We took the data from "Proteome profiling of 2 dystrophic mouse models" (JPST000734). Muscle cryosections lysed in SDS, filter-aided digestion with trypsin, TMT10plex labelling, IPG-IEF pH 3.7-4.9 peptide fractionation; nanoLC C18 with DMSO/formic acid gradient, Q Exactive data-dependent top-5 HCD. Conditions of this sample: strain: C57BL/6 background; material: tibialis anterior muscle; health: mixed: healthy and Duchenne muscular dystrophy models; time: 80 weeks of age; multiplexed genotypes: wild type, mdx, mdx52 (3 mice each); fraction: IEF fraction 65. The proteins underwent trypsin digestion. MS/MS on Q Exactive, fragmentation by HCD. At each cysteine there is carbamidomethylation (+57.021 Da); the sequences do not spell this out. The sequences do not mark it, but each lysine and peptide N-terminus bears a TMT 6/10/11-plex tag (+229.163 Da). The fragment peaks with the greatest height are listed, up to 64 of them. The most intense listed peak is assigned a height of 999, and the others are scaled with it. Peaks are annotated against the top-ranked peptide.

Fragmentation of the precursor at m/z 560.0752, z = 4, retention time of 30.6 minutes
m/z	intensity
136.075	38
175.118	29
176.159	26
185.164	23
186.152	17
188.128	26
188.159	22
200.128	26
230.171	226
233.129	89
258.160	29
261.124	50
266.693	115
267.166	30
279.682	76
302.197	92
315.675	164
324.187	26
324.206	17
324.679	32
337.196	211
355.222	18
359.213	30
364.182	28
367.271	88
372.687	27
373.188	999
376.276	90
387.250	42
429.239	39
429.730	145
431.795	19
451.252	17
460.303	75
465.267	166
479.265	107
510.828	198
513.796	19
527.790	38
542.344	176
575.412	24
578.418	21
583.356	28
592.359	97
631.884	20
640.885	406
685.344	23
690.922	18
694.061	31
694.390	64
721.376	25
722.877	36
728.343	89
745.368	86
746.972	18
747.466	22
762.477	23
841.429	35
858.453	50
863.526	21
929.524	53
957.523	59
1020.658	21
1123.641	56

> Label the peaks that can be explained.
y1 +K = 376.276, y2^2+ +K = 367.271, y3^2+ +E = 431.795, y4^2+ +G = 460.303, y5^2+ +T = 510.828, y6^2+ +Y = 592.359, y7^2+ +P = 640.885, b1 +E = 359.213, b2^2+ +R = 258.160, b3^2+ +D = 315.675, b4 +D = 745.368, b4^2+ = 373.188, b5 +L = 858.453, b5^2+ = 429.730, b6 +V = 957.523, b6^2+ = 479.265, b7^2+ +P = 527.790, y6-18^2+ = 583.356, y7-18^2+ = 631.884, b4-17 = 728.343, b4-18^2+ = 364.182, b5-17 = 841.429, a6 = 929.524, int PY-28 = 233.129, int PY = 261.124, imm(Y) = 136.075, cleaved tag = 230.171

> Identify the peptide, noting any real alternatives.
{"ERDDLVPYTGEKK": 0.99}

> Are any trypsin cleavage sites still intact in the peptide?
The count is 2, after R2 and K12.

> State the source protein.
Tropomodulin-4 (Tmod4, Q9JLH8), residues 81 to 93.